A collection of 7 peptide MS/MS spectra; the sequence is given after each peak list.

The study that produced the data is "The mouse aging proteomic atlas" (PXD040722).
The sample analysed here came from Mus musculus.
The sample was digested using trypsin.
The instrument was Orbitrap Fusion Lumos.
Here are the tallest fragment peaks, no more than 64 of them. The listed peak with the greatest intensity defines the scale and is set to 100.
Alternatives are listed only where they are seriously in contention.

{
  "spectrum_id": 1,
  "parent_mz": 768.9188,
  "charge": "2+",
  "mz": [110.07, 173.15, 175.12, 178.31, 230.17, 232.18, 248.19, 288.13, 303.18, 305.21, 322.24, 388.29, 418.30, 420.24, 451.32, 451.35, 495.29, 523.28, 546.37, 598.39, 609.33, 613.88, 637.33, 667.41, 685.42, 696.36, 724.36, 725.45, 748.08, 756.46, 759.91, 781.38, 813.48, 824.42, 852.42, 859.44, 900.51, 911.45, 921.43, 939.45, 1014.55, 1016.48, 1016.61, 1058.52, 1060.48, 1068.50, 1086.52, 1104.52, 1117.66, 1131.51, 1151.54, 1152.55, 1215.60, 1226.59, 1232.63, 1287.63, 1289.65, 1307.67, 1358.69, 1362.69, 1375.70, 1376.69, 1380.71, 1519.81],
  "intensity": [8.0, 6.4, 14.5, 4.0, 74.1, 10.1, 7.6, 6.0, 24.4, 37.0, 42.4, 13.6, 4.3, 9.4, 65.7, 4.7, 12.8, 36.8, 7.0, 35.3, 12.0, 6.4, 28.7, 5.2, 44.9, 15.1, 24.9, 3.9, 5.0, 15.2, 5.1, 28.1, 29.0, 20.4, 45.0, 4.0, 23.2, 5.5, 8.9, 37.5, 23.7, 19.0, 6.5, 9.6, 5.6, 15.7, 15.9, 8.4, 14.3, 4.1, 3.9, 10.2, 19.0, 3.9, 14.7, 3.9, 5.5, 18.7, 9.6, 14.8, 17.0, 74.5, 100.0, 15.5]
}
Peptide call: (+304.21)-W(+31.99)NSGASFK(+304.21), high
Modified residues: a TMTpro tag on the N-terminus, dioxidation on W1 and a TMTpro tag on K8; Precursor mass error: +0.1 ppm; Intensity explained: 49%; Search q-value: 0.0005
What each peak is: 451.32 y_1; 852.42 b_5; 685.42 y_3; 939.45 b_6; 305.21 whole tag; 523.28 b_1; 598.39 y_2; 813.48 y_5; 637.33 b_2; 781.38 b_4; 724.36 b_3; 1014.55 y_7; 900.51 y_6; 824.42 a_5; 1086.52 b_7; 1068.50 b_7-H2O; 756.46 y_4; 696.36 a_3; 495.29 a_1; 609.33 a_2; 1058.52 a_7; 921.43 b_6-H2O; 911.45 a_6; 667.41 y_3-H2O; 759.91 parent-H2O++

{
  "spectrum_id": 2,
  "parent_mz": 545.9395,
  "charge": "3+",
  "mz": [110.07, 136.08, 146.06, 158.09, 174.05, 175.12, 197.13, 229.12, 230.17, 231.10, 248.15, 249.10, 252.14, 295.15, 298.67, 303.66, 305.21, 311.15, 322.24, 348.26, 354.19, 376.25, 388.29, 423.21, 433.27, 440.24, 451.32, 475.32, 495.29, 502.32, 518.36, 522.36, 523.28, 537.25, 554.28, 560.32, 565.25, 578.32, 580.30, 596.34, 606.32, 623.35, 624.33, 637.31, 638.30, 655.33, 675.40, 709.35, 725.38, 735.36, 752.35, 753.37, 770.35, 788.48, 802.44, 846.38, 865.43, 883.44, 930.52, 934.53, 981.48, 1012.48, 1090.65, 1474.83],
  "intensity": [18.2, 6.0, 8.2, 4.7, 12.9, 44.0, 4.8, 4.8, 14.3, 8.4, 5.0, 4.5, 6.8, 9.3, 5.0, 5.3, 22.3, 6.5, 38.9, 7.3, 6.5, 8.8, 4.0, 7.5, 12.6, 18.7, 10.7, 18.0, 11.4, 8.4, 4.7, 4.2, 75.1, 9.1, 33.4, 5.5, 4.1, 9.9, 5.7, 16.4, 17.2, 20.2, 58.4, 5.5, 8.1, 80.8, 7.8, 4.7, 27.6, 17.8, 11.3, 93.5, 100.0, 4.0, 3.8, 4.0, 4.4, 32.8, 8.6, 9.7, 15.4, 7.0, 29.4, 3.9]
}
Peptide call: (+304.21)-W(+31.99)TELDTNQHR, high
Modified residues: a TMTpro tag on the N-terminus and dioxidation on W1; Precursor mass error: -0.4 ppm; Intensity explained: 70%; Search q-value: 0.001
What each peak is: 770.35 y_6; 753.37 b_3; 655.33 y_5; 523.28 b_1; 624.33 b_2; 175.12 y_1; 554.28 y_4; 883.44 y_7; 725.38 a_3; 305.21 whole tag; 440.24 y_3; 110.07 Imm-H; 735.36 b_3-H2O; 606.32 b_2-H2O; 596.34 a_2; 981.48 b_5; 495.29 a_1; 752.35 y_6-H2O; 295.15 y_2-NH3; 537.25 y_4-NH3; 231.10 TE internal; 638.30 y_5-NH3; 423.21 y_3-NH3; 1012.48 y_8; 637.31 y_5-H2O; 229.12 LD internal; 158.09 y_1-NH3; 865.43 y_7-H2O

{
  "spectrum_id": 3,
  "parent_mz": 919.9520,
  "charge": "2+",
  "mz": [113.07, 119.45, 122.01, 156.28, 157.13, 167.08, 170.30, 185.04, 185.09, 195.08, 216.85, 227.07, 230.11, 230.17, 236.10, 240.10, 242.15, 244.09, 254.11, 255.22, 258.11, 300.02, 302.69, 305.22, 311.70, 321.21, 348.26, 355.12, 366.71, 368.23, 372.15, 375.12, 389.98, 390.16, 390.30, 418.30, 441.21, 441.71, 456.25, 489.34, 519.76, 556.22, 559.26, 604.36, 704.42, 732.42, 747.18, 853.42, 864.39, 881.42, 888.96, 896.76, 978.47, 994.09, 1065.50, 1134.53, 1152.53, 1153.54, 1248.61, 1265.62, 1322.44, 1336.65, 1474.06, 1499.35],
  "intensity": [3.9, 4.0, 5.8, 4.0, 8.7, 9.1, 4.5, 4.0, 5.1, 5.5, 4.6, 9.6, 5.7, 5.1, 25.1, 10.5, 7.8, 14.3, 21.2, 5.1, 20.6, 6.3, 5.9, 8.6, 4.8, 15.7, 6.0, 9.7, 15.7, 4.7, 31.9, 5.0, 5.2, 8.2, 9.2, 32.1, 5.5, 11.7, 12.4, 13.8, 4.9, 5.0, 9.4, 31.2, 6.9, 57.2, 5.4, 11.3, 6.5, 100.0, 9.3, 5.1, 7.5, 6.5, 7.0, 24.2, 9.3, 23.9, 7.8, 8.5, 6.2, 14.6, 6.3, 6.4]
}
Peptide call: [+304.2071]-IADQC[+45.9877]PSSLAIQEN, high
What each peak is: 881.42 b_5; 732.42 b_4; 418.30 b_1; 372.15 y_3-H2O; 604.36 b_3; 1134.53 b_8-H2O; 258.11 QE internal; 1336.65 b_10; 244.09 y_2-H2O; 489.34 b_2; 456.25 PSSLA internal; 853.42 a_5; 240.10 QE-H2O internal; 1152.53 b_8; 390.30 a_1; 167.08 PS-H2O internal; 305.22 whole tag; 1265.62 b_9; 390.16 y_3; 242.15 IQ internal; 978.47 b_6; 1065.50 b_7; 704.42 a_4; 864.39 b_5-NH3; 230.11 QE-CO internal; 185.09 PS internal; 375.12 QC[+45.9877]P internal

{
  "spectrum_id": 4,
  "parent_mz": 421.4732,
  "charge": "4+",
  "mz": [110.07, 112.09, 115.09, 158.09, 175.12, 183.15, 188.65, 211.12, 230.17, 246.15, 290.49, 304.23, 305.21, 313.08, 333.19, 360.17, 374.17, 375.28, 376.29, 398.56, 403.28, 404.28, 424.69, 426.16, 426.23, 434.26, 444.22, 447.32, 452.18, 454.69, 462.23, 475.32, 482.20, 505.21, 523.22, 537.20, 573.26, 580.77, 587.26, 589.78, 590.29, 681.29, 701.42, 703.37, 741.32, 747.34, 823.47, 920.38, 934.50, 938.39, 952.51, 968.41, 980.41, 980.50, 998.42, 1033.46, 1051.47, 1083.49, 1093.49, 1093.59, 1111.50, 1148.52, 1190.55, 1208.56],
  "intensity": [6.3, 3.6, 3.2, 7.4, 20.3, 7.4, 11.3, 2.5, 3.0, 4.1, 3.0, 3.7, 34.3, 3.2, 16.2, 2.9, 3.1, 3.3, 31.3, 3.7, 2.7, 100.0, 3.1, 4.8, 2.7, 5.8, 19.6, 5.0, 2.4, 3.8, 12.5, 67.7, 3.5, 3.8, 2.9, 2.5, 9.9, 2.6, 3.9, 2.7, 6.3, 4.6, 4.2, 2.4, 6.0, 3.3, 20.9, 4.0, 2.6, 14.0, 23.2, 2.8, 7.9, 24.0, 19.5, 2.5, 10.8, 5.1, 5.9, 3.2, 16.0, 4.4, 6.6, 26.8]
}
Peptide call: (+304.21)-VAPLGAELQESAR, carrying a calcium ion in place of two protons (+37.947 Da) at an undetermined site, high
What each peak is: 404.28 b_1; 475.32 b_2; 305.21 whole tag; 376.29 a_1; 1208.56 y_11; 980.50 b_7; 952.51 a_7; 175.12 y_1; 444.22 y_4-H2O; 998.42 y_9; 333.19 y_3; 1111.50 y_10; 462.23 y_4; 573.26 y_5-NH3; 980.41 y_9-H2O; 158.09 y_1-NH3; 1190.55 y_11-H2O; 590.29 y_5; 1093.49 y_10-H2O; 447.32 a_2; 246.15 y_2; 112.09 Imm-R-NH3; 1093.59 b_8; 703.37 y_6

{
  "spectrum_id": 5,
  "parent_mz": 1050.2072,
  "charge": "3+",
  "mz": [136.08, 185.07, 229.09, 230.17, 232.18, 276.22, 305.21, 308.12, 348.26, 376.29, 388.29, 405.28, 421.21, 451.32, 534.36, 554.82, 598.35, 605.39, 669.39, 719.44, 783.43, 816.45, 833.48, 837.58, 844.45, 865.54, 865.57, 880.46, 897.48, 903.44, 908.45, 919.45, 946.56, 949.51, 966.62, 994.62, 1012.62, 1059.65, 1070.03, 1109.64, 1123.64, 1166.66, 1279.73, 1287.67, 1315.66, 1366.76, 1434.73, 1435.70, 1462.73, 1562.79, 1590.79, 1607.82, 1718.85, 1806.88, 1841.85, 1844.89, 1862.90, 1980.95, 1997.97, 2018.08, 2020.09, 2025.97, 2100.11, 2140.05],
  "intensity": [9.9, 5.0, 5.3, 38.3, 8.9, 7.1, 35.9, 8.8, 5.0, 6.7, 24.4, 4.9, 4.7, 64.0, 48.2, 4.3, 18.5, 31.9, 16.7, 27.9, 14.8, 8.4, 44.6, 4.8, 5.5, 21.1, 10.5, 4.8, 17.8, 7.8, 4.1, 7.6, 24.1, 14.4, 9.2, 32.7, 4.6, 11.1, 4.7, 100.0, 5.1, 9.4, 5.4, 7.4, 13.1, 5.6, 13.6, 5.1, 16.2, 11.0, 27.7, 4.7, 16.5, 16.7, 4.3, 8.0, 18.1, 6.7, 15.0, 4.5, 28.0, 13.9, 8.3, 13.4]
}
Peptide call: [+304.2071]-QK[+304.2071]EN[+0.9840]GC[+45.9877]FQQSGYLLNNAM[+15.9949]K[+304.2071], high
What each peak is: 1109.64 b_4; 451.32 y_1; 534.36 y_2-CH4SO; 833.48 y_5-CH4SO; 305.21 whole tag; 994.62 b_3; 605.39 y_3-CH4SO; 719.44 y_4-CH4SO; 1590.79 b_8; 946.56 y_6-CH4SO; 598.35 y_2; 1862.90 b_11; 897.48 y_5; 669.39 y_3; 1718.85 b_9; 1462.73 b_7; 1997.97 a_12; 783.43 y_4; 2025.97 b_12; 1434.73 a_7; 1315.66 b_6; 1059.65 y_7-CH4SO; 1562.79 a_8; 865.57 b_2; 136.08 Imm-Y; 1166.66 b_5; 966.62 a_3; 308.12 SGY internal; 1844.89 b_11-H2O; 903.44 b_10++; 1287.67 a_6; 1366.76 y_10-CH4SO; 1279.73 y_9-CH4SO; 229.09 NN internal; 1123.64 y_7; 405.28 a_1; 837.58 a_2; 421.21 SGYL internal; 1070.03 b_13++

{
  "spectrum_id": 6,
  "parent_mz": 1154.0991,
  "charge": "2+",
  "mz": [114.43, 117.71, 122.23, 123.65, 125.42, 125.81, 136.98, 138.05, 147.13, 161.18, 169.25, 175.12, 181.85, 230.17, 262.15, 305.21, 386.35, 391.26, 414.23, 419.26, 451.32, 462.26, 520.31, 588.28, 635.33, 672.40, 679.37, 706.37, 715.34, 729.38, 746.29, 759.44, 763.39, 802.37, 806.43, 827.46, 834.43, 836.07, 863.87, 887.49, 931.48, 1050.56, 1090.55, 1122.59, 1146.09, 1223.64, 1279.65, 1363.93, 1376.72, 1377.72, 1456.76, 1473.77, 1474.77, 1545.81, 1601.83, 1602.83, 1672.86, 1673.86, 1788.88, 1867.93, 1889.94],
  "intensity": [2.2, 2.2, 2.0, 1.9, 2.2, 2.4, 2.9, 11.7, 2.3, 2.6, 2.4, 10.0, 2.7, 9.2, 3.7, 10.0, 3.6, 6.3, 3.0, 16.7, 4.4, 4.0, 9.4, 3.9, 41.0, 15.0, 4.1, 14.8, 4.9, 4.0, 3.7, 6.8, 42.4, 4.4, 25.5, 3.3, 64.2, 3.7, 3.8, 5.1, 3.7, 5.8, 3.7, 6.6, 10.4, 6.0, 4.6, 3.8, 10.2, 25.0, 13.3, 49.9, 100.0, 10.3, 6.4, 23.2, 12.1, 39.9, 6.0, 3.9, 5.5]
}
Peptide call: (+304.21)-NTN(+0.98)AGAPPGTAYQSPLSLSR, very high
Modified residues: a TMTpro tag on the N-terminus and deamidation on N3; Precursor mass error: +0.4 ppm; Intensity explained: 53%; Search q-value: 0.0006
What each peak is: 834.43 b_6; 1473.77 y_14; 763.39 b_5; 635.33 b_3; 806.43 a_6; 419.26 b_1; 672.40 y_6; 706.37 b_4; 1456.76 y_14-NH3; 1672.86 y_17; 1376.72 y_13; 305.21 whole tag; 175.12 y_1; 520.31 b_2; 759.44 y_7; 1601.83 y_16; 391.26 a_1; 1050.56 y_9; 887.49 y_8; 1279.65 y_12; 462.26 y_4; 262.15 y_2; 931.48 b_7

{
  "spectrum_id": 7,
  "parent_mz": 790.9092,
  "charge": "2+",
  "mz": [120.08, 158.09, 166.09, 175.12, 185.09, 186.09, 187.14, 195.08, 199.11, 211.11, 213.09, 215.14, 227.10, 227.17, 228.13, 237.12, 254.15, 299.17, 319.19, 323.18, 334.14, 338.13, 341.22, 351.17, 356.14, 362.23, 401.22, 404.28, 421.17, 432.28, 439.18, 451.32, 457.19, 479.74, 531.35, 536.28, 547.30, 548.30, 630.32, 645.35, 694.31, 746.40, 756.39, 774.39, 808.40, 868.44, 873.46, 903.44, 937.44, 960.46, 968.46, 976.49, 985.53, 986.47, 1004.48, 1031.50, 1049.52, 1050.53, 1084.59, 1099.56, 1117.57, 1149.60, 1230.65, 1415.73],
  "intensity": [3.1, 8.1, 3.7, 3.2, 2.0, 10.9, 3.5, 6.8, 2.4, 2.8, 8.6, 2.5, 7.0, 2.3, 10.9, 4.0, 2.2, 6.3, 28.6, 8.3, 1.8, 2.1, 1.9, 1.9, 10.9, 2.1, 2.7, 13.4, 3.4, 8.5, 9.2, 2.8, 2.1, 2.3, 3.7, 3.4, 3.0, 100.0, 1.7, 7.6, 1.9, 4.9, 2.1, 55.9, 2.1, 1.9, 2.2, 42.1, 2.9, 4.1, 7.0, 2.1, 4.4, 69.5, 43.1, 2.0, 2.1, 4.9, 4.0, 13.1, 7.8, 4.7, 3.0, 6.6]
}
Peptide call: (+304.21)-GADPEETILNAF, very high
Modified residues: a TMTpro tag on the N-terminus; Precursor mass error: -1.0 ppm; Intensity explained: 75%; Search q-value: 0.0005
What each peak is: 548.30 b_3; 986.47 b_7-H2O; 774.39 b_5; 1004.48 b_7; 903.44 b_6; 1099.56 b_8-H2O; 186.09 NA internal; 228.13 LN internal; 356.14 PEE internal; 213.09 DP internal; 158.09 NA-CO internal; 1117.57 b_8; 645.35 b_4; 227.10 PE internal; 1415.73 b_11; 299.17 LNA internal; 746.40 a_5; 237.12 y_2; 166.09 y_1; 187.14 TI-CO internal; 120.08 Imm-F; 1230.65 b_9; 215.14 TI internal; 199.11 PE-CO internal; 227.17 IL internal; 362.23 b_1; 756.39 b_5-H2O; 976.49 a_7; 338.13 PEE-H2O internal; 457.19 PEET internal; 185.09 DP-CO internal; 351.17 y_3; 341.22 ILN internal; 334.14 y_3-NH3